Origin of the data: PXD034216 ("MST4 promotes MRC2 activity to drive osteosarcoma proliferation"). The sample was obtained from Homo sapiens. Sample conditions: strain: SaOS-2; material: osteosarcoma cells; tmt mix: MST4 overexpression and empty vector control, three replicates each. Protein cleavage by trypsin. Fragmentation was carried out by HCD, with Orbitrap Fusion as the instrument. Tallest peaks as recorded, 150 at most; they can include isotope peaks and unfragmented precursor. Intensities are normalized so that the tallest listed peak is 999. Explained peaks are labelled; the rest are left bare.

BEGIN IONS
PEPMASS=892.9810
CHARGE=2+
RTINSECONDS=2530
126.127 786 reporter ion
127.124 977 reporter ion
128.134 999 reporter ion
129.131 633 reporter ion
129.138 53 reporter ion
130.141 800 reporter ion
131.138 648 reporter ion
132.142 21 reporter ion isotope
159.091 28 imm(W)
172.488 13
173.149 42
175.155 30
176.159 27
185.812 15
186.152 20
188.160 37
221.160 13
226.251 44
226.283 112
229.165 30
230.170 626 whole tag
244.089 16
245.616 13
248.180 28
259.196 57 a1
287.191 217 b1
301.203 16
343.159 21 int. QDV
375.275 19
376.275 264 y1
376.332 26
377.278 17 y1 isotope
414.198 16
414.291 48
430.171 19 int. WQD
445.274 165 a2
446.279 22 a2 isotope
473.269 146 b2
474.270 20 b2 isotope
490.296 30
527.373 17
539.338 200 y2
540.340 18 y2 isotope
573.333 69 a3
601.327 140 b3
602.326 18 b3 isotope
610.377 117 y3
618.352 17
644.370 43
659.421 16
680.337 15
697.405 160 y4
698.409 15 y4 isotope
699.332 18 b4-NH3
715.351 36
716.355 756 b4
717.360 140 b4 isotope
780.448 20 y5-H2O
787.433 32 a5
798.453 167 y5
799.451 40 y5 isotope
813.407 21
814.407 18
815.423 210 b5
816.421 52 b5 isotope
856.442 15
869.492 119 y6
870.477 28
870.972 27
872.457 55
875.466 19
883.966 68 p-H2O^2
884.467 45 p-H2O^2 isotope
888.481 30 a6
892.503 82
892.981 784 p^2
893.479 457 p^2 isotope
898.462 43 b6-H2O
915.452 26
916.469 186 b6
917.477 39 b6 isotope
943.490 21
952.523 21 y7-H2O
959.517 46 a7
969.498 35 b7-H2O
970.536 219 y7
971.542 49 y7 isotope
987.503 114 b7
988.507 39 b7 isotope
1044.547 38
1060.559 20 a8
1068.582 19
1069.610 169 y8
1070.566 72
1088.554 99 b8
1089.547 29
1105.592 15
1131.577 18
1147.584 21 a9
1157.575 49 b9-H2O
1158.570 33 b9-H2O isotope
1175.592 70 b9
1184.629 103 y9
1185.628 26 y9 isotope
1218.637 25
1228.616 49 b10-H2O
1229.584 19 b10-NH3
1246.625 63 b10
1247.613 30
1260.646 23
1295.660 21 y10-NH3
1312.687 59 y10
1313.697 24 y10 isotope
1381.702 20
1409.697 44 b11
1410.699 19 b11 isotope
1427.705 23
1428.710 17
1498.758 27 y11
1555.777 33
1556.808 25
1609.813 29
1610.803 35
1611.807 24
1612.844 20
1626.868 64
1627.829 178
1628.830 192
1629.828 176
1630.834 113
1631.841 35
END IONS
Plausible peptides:
  [+229.1629]-GWQDVTATSAYK[+229.1629] (confidence 0.99)
Monoisotopic mass: 1783.9510 Da
Share of listed intensity explained: 84%
Cleavages seen: 11 of 11
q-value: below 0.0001
Protein: Tumor protein D52 (TPD52, P55327)
Location: 126-137
Protein's organism: Homo sapiens